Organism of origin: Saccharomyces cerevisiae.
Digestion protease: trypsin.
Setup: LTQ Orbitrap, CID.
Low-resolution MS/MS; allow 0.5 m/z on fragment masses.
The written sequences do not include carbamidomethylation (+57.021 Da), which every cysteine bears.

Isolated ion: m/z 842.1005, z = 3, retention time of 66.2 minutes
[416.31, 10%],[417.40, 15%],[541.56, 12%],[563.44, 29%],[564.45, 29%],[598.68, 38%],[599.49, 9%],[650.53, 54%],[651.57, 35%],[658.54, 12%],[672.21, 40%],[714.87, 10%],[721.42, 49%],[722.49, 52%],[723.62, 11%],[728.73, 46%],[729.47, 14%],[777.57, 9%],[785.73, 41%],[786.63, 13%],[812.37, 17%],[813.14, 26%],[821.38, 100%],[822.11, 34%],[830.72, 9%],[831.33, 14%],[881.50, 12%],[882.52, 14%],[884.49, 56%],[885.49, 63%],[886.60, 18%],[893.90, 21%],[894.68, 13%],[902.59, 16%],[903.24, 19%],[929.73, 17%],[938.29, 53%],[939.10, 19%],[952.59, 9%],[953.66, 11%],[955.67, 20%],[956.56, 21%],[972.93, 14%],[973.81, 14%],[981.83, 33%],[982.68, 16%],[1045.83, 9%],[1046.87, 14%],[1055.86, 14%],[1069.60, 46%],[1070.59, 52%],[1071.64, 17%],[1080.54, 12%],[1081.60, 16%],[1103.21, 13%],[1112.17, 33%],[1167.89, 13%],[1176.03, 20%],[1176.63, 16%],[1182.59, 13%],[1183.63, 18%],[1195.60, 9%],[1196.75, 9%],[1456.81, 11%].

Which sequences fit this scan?
PGVSVRDVAAQDFINAYASFLQR
How sure: highly likely

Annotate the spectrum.
y3 (416.31); y4 (563.44); b12++ (598.68); y5 (650.53); b13++ (672.21); y6 (721.42); b14++ (728.73); b15++ (785.73); b16++ (821.38); b9 (881.50); y7 (884.49); b17++ (902.59); b18++ (938.29); b10 (952.59); y8 (955.67); b19++ (981.83); y9 (1069.60); b11 (1080.54); b22++ (1176.03); y10 (1182.59); b12 (1195.60); b12 M+1 (1196.75)